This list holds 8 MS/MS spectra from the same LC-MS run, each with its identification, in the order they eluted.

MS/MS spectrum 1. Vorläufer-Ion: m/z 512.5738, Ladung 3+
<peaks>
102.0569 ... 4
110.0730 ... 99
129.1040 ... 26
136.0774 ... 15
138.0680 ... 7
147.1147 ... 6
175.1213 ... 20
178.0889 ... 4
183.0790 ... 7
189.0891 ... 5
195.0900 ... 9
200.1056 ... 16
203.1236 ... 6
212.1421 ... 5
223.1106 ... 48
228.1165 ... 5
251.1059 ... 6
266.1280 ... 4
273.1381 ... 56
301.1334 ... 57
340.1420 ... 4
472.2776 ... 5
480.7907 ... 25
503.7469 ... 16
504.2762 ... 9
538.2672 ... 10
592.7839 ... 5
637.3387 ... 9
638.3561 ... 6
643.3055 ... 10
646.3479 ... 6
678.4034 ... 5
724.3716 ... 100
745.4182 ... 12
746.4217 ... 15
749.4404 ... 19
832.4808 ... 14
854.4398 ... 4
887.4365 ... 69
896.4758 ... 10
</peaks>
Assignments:
147.1147: y1 +K
638.3561: y5
854.4398: y7 +SE
592.7839: y10++ +SEN
643.3055: y11++ +T
251.1059: b2 +SY
129.1040: y1-H2O
223.1106: a2
102.0569: Imm-E
136.0774: Imm-Y
Proposed sequence: SYTSENSETDKFK
Assignment confidence: 90%
Likely co-fragmented peptide: HYSVYAER (2+), giving y1 175.1213, b2 301.1334, y4 538.2672, y5 637.3387, y6 724.3716, y7 887.4365

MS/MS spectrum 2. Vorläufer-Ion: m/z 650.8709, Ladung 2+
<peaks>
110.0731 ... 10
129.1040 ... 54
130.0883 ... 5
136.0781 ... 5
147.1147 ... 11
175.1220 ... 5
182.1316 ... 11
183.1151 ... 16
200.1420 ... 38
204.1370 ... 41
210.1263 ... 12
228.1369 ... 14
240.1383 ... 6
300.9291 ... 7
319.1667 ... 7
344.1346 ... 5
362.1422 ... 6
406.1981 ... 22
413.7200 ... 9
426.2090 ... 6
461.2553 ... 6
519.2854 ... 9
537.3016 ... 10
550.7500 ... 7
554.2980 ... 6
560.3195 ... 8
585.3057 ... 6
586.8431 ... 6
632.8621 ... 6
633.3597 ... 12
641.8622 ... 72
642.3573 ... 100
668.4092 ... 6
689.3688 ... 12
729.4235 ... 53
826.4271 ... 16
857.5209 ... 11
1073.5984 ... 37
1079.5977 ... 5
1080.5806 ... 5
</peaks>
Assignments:
147.1147: y1 +K
204.1370: y2 +G
319.1667: y3 +D
406.1981: y4 +S
519.2854: y5 +I
729.4235: y7 +PI
857.5209: y8 +K
1073.5984: y10 +SE
537.3016: y10++
586.8431: y11++ +V
228.1369: b2 +QV
129.1040: y1-H2O
130.0883: y1-NH3
210.1263: b2-H2O
554.2980: b5-H2O
1080.5806: b10-NH3
200.1420: a2
641.8622: precursor-H2O++
642.3573: precursor-NH3++
Proposed sequence: QVSEKPIISDGK
Assignment confidence: 99%

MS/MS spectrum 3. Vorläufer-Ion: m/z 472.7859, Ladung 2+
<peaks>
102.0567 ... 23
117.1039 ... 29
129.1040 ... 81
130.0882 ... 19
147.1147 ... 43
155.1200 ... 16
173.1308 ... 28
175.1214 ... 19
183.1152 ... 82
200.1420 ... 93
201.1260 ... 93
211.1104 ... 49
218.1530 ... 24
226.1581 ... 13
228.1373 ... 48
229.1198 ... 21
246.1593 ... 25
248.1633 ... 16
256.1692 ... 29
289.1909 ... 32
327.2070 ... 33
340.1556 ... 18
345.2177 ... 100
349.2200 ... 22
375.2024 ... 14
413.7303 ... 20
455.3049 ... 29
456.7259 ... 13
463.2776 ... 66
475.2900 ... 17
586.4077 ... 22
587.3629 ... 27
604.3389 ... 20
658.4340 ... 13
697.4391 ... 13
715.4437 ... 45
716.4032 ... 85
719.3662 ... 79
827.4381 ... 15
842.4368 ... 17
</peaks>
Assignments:
175.1214: y1 +R
658.4340: y6
340.1556: b4-H2O
Proposed sequence: TGQAVVITR
Assignment confidence: 90%

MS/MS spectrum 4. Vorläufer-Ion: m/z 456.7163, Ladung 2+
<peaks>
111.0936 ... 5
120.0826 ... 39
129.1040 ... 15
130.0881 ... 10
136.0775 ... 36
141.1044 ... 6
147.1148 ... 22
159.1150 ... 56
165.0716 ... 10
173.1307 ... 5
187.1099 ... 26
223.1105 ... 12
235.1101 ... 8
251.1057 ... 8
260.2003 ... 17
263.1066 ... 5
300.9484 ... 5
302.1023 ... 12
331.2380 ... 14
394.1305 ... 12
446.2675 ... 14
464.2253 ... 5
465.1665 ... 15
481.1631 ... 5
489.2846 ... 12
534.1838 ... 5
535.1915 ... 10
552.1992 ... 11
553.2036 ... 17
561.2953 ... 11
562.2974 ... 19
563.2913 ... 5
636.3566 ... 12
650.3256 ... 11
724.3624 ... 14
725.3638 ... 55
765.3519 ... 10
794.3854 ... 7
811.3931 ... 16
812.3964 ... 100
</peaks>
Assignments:
147.1148: y1 +K
464.2253: y4 +EGM
563.2913: y5 +V
650.3256: y6 +S
765.3519: y7 +D
263.1066: b2 +FD
129.1040: y1-H2O
130.0881: y1-NH3
235.1101: a2
120.0826: Imm-F
Proposed sequence: FDSVEGMK
Assignment confidence: 99%

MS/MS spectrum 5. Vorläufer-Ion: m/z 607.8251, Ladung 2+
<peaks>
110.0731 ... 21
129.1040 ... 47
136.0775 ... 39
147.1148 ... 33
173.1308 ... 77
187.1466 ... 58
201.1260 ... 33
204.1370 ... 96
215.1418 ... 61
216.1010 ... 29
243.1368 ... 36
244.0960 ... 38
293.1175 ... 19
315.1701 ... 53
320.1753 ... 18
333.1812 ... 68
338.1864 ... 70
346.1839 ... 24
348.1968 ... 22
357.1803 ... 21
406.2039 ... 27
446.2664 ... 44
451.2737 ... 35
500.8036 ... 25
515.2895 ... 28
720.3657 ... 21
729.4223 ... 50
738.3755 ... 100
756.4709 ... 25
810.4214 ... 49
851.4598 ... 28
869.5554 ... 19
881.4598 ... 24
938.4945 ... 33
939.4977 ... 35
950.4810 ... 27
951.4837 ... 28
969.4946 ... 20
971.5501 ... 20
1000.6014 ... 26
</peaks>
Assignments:
147.1148: y1 +K
729.4223: y7
971.5501: y9 +LE
244.0960: b2 +NE
357.1803: b3 +L
129.1040: y1-H2O
216.1010: a2
Proposed sequence: NELEPLASVDK
Assignment confidence: 90%
Likely co-fragmented peptide: LSHISTGGGASLEYLEGK (3+), giving b2 201.1260, y2 204.1370, y3 333.1812, b3 338.1864, y4 446.2664, b4 451.2737, y6 738.3755, b9 810.4214, y7 851.4598, b10 881.4598, y8 938.4945

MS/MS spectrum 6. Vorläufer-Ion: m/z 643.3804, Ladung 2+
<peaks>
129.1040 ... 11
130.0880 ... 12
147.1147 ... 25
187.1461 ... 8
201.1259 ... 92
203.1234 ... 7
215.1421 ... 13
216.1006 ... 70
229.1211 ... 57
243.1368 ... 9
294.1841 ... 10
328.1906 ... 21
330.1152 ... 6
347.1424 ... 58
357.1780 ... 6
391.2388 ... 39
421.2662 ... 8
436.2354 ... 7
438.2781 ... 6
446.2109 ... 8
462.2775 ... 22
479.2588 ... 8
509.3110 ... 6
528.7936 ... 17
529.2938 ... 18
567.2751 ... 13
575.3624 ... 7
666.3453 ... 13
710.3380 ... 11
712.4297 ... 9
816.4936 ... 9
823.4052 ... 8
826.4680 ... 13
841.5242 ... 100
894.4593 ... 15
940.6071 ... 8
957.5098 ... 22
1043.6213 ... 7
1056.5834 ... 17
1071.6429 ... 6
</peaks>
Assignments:
147.1147: y1 +K
816.4936: y8
1043.6213: y10 +NL
243.1368: b2 +IE
357.1780: b3 +N
129.1040: y1-H2O
130.0880: y1-NH3
215.1421: a2
Proposed sequence: IENLDGVVTVVK
Assignment confidence: 90%
Likely co-fragmented peptide: DIVMNHLAPFK (2+), giving b2 229.1211, y2 294.1841, b3 328.1906, y3 391.2388, y4 462.2775, y5 575.3624, b6 710.3380, y7 826.4680, b8 894.4593, y8 957.5098, y9 1056.5834

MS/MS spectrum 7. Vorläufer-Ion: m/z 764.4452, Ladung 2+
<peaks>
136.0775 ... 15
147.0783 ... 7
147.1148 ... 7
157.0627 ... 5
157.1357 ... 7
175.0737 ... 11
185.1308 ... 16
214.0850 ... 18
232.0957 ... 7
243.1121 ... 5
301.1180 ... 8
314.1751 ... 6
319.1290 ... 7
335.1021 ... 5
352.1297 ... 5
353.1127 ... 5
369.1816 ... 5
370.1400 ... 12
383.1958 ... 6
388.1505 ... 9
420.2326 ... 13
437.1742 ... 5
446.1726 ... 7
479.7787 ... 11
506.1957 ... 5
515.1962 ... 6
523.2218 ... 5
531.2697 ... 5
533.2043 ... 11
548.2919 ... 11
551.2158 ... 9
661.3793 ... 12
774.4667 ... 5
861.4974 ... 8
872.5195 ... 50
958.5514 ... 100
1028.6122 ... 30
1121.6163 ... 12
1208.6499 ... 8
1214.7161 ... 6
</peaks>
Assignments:
147.1148: y1 +K
872.5195: y8
1028.6122: y10 +GV
1214.7161: y12 +SV
185.1308: b2 +IA
314.1751: b3 +E
383.1958: b4-H2O
157.1357: a2
Proposed sequence: IAESVGVPLSEISVK
Assignment confidence: 90%

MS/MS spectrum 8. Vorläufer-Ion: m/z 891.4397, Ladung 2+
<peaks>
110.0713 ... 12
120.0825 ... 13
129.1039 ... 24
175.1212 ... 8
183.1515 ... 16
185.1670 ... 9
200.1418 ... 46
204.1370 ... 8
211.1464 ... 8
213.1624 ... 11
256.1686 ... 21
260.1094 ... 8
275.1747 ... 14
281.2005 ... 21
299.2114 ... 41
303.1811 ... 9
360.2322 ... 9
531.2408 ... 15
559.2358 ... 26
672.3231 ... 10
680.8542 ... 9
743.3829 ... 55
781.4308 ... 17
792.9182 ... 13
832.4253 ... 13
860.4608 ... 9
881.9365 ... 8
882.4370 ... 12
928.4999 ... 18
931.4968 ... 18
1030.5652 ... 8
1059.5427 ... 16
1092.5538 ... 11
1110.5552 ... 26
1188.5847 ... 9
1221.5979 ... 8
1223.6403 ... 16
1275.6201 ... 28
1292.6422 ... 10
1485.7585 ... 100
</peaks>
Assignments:
175.1212: y1 +R
303.1811: y2 +Q
1110.5552: y9
1223.6403: y10 +L
680.8542: y11++ +H
559.2358: b4
672.3231: b5 +L
1092.5538: y9-H2O
531.2408: a4
882.4370: precursor-H2O++
110.0713: Imm-H
120.0825: Imm-F
Proposed sequence: (-17.03)-QFYHLSDYSIIEQR
Assignment confidence: 90%
Likely co-fragmented peptide: QMTFDQVASEAANIAGK (2+), giving y2 204.1370, b2 260.1094, y3 275.1747, y9 860.4608, y10 931.4968, y11 1030.5652

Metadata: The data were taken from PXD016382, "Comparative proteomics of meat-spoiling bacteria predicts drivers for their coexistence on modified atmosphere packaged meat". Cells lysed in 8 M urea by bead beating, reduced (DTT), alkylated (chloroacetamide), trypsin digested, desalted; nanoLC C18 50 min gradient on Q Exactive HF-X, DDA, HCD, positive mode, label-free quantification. The sample: material: bacterial cells; medium: meat simulation medium; time: exponential growth phase. Proteolytic enzyme: trypsin. How were the spectra acquired? On Q Exactive HF-X, using HCD.